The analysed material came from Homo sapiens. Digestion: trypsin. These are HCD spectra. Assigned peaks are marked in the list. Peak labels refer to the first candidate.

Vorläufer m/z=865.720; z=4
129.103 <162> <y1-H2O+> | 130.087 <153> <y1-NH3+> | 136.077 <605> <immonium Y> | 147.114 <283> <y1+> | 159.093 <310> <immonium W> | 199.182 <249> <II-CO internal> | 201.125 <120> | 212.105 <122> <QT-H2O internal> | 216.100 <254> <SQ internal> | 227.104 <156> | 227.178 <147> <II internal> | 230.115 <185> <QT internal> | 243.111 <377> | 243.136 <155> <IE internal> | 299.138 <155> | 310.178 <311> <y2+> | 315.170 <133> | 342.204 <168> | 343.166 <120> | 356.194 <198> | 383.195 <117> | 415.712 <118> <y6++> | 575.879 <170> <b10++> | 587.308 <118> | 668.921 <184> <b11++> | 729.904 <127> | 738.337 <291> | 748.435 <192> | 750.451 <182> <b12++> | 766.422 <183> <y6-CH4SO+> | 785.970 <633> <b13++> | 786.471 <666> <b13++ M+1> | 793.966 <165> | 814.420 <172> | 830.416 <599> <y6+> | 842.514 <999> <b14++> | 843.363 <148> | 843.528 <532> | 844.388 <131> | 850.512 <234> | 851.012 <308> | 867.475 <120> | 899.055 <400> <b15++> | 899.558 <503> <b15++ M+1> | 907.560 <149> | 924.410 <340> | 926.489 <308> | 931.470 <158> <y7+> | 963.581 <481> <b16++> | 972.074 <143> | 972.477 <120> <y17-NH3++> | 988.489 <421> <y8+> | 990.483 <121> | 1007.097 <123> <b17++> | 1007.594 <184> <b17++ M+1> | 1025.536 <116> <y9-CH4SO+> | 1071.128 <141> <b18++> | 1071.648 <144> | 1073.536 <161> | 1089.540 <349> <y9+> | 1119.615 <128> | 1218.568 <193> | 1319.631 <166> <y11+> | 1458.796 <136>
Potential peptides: {"VRKVVKAQQLWYAIIESQTETGTPYM(+15.99)LYK": 0.99}
Matched intensity: 62%
Bonds covered: 15 of 28
From protein: Ribonucleoside-diphosphate reductase large subunit (RRM1, P23921)
Protein's organism: Homo sapiens